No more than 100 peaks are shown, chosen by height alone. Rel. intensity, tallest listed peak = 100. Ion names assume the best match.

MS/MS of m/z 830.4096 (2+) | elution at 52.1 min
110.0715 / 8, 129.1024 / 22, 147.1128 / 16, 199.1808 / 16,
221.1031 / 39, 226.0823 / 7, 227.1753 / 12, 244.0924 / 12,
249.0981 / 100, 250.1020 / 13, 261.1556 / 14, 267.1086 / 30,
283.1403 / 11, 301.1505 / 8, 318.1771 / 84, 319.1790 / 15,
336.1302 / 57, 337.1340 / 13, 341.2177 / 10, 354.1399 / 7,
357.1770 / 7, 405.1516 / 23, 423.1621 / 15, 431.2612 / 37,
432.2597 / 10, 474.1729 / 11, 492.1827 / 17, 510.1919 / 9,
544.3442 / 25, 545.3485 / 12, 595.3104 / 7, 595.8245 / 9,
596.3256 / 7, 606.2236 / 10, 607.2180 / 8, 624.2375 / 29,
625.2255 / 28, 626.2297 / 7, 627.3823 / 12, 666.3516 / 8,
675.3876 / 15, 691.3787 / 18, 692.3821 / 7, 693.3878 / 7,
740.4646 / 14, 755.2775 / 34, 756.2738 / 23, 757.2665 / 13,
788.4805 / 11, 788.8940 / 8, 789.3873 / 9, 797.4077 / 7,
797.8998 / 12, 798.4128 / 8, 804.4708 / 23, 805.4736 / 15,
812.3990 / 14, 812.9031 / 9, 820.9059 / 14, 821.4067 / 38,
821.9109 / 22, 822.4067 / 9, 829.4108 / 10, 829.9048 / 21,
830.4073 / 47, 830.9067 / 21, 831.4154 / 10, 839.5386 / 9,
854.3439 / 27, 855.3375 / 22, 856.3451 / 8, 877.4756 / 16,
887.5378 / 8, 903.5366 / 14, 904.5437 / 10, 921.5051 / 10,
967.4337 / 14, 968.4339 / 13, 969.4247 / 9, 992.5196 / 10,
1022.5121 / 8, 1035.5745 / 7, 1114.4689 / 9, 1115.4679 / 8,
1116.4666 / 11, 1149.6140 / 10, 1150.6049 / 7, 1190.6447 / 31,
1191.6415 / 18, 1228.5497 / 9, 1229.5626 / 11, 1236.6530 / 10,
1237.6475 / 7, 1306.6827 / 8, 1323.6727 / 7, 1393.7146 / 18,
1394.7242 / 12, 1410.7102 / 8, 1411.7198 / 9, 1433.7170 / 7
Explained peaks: 249.0981 (b2-H2O) | 318.1771 (y3) | 336.1302 (b3-H2O) | 830.4073 (precursor 2+) | 821.4067 (precursor-H2O 2+) | 431.2612 (y4) | 755.2775 (b7-H2O) | 267.1086 (b2) | 624.2375 (b6-H2O) | 625.2255 (b6-NH3) | 854.3439 (b8-H2O) | 544.3442 (y5) | 129.1024 (y1-H2O) | 821.9109 (precursor-H2O 2+ isotope) | 830.9067 (precursor 2+ isotope) | 1393.7146 (y13) | 147.1128 (y1) | 199.1808 (LI-CO internal) | 423.1621 (b4-H2O) | 319.1790 (y3 isotope) | 675.3876 (y6) | 261.1556 (y2) | 967.4337 (b9-H2O) | 968.4339 (b9-H2O isotope) | 250.1020 (b2-H2O isotope) | 337.1340 (b3-H2O isotope) | 545.3485 (y5 isotope) | 1394.7242 (y13 isotope) | 227.1753 (LI internal) | 1229.5626 (b11) | 831.4154 (precursor 2+ 2nd isotope) | 510.1919 (b5-H2O) | 822.4067 (precursor-H2O 2+ 2nd isotope) | 887.5378 (y8) | 1306.6827 (y12) | 110.0715 (immonium H) | 301.1505 (y3-NH3) | 354.1399 (b3) | 626.2297 (b6-NH3 isotope)
Sequence: Q(+0.98)HSSSNMVIMLIGNK
Chance of being right: 99%
Calculated monoisotopic mass: 1658.8120 Da; Share of listed intensity explained: 55%; Source protein: Ras-related protein Rab-2B (RAB2B, Q8WUD1)

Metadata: Biological source: Homo sapiens. The digesting enzyme was trypsin. The spectra were recorded with HCD fragmentation.